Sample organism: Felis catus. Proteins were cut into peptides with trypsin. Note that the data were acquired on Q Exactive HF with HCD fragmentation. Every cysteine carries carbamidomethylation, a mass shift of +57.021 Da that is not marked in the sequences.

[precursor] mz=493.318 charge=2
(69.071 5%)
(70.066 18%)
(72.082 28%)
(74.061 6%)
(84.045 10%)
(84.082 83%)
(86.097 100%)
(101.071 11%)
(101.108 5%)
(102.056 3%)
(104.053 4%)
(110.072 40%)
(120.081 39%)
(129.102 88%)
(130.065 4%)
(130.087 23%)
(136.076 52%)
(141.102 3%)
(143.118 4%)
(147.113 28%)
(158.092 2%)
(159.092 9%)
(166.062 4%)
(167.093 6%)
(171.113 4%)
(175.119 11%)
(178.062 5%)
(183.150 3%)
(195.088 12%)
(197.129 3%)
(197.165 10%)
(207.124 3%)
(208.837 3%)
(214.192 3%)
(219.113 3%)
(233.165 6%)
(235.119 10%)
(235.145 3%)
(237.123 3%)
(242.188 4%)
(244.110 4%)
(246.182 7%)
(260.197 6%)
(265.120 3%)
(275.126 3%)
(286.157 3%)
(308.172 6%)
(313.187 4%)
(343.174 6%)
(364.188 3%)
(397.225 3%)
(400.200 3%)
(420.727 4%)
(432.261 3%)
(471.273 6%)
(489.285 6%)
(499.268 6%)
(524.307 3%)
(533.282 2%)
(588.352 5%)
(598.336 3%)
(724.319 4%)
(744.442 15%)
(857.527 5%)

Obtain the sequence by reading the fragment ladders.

Precursor m/z 493.318 at 2+ works out to 984.621 Da neutral mass.

For the y series, read from the C-terminus and start from water plus a proton (19.018):
y1 147.113: +128.095 = K
y2 246.182: +99.069 = V
y3 432.261: +186.079 = W
y4 489.285: +57.024 = G
y5 588.352: +99.067 = V
y(n) 744.442: +156.090 = a gap (could be R, or G + V, in either order)
y(n) 857.527: +113.085 = L/I
From the end of the y ladder to the whole peptide (MH+): 128.10 = K

These singly charged ions give only part of the sequence: KL{156.090}VGWVK. Each L may be isoleucine.

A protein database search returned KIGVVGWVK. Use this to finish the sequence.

156.090: GV, 156.090 by calculation
Its calculated mass is 984.612 Da, and the precursor gives 984.621.

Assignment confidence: very high, 99%
What each peak is: 86.097 imm(L/I), 129.102 y1-H2O, 84.082 imm(K-NH3), 72.082 imm(V), 147.113 y1, 130.087 y1-NH3, 744.442 y7, 159.092 imm(W), 246.182 y2, 489.285 y4, 471.273 y4-H2O, 101.108 a1, 588.352 y5, 857.527 y8, 313.187 int(GVVG), 242.188 b2, 214.192 a2, 432.261 y3